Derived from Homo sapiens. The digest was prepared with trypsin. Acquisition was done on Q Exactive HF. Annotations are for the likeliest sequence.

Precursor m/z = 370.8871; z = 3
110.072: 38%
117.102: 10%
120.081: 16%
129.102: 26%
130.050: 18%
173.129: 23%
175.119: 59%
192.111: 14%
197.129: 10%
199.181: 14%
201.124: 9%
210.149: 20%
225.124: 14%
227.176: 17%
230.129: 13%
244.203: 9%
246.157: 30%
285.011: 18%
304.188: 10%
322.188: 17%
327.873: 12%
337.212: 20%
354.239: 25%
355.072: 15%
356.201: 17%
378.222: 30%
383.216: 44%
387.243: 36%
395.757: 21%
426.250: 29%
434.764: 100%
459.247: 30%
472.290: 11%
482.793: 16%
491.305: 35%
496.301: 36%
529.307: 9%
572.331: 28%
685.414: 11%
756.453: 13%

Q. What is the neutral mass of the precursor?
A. 1109.639 Da, calculated as (m/z − 1.00728) × 3.

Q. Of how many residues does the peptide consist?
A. Length: 9 residues.

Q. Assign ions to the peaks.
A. Imm-H 110.072; y1+ 175.119; y3++ 192.111; y2+ 246.157; y5-NH3++ 304.188; internal IHA 322.188; y3+ 383.216; y4+ 496.301

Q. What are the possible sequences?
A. [+42.0106]-MSILKIHAR
ID confidence: very strong, 99%

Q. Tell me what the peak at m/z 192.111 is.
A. m/z 192.111 is assigned as y3++, that is, the last 3 residues (HAR), charge 2+.

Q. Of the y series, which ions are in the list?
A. y1, y2, y3 and y4.

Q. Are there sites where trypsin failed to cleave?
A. 1, namely after K5.

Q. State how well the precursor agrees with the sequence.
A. The theoretical value, m/z 370.8866, yields a relative error of +1.4 ppm.